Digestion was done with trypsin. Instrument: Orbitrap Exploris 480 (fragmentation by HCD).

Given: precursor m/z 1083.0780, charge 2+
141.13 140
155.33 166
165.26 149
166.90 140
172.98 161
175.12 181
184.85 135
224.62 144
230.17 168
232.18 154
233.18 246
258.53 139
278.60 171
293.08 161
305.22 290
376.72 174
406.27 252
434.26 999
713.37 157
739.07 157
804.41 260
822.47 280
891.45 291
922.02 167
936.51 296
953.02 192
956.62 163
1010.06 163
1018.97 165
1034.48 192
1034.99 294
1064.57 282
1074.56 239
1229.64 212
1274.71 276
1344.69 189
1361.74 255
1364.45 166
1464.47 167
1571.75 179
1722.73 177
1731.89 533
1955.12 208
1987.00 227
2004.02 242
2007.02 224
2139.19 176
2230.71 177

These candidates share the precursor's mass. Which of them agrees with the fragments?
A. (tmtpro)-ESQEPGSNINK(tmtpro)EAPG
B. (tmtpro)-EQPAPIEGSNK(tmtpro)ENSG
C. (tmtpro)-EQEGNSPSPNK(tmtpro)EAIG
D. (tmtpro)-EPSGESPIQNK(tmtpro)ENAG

Option D: (tmtpro)-EPSGESPIQNK(tmtpro)ENAG.

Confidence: confident
Explained peaks: y5 at 822.47; y6 at 936.51; y7 at 1064.57; y9 at 1274.71; y10 at 1361.74; y14 at 1731.89; b1 at 434.26; b5 at 804.41; b6 at 891.45; b9 at 1229.64; b12^2 at 953.02; a1 at 406.27; precursor-NH3^2 at 1074.56; tag ion at 305.22